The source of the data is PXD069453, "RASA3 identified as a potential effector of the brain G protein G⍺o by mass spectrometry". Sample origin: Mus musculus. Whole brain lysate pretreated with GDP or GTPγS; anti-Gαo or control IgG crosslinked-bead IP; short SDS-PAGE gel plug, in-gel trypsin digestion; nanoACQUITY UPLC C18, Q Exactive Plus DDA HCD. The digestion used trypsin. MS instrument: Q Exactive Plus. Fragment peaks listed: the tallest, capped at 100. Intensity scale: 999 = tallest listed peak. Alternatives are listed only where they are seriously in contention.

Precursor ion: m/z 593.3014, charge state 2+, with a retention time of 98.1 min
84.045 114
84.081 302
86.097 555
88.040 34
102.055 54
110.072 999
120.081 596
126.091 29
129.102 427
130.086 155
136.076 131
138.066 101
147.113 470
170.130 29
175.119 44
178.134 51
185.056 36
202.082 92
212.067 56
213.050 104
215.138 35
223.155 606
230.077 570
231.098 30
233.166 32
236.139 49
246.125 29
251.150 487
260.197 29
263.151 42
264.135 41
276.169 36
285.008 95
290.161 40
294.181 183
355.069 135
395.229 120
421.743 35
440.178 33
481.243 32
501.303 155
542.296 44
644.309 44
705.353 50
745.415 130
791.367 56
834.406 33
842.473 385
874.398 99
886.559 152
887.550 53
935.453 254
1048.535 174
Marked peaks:
y1 147.113
y2 294.181
y3 395.229
y4 542.296
y5 705.353
y6 834.406
y7 935.453
y8 1048.535
b2 251.150
b4 481.243
b5 644.309
b6 791.367
y1-H2O 129.102
y1-NH3 130.086
y2-H2O 276.169
b7-H2O 874.398
a2 223.155
LT internal 215.138
TE internal 231.098
EYF internal 440.178
imm E-H2O 84.045
imm K-NH3 84.081
imm L/I 86.097
imm E 102.055
imm H 110.072
imm F 120.081
imm Y 136.076
Best hit: HLTEYFTFK
Confidence: 99%
Close rivals: nothing close
Mods: none | Molecular formula: C58H80N12O15 | Theoretical neutral mass: 1184.5866 Da | Matched intensity: 71% | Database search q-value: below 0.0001 | Observed mass: 1184.588 Da | Stretches of unproven order: none